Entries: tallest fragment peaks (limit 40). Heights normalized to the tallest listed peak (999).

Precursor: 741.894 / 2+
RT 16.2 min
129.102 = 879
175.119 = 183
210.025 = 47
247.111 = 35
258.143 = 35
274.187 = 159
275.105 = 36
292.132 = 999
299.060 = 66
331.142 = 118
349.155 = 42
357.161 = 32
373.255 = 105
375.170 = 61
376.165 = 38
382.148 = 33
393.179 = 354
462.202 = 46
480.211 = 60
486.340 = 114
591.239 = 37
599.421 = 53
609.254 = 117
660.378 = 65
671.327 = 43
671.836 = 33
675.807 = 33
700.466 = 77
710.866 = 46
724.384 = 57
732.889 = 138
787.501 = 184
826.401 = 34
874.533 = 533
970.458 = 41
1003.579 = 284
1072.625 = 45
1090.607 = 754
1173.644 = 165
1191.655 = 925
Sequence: M[Dioxidation]KTSESSTILVVR
ID confidence: strong, 85%
PTMs: dioxidation on M1 | Molecular formula: C61H111N17O23S | Monoisotopic mass: 1481.7759 Da | Share of listed intensity explained: 77% | Cleavages seen: 12 of 12 | Order not shown by the fragments: none
Peak annotations:
mz,ion
175.12,y1
274.19,y2
373.26,y3
486.34,y4
599.42,y5
700.47,y6
787.50,y7
874.53,y8
1003.58,y9
1090.61,y10
1191.66,y11
660.38,y12 2+
292.13,b2
393.18,b3
480.21,b4
609.25,b5
1173.64,y11-H2O
275.11,b2-NH3
375.17,b3-H2O
462.20,b4-H2O
591.24,b5-H2O
732.89,p-H2O 2+

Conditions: The sample was prepared from Homo sapiens. Experimental condition: material: sperm; extract: acid-extracted protamines, gel bands of protamine 1 and 2. The peptides result from digestion with trypsin. MS used: Orbitrap Fusion Lumos.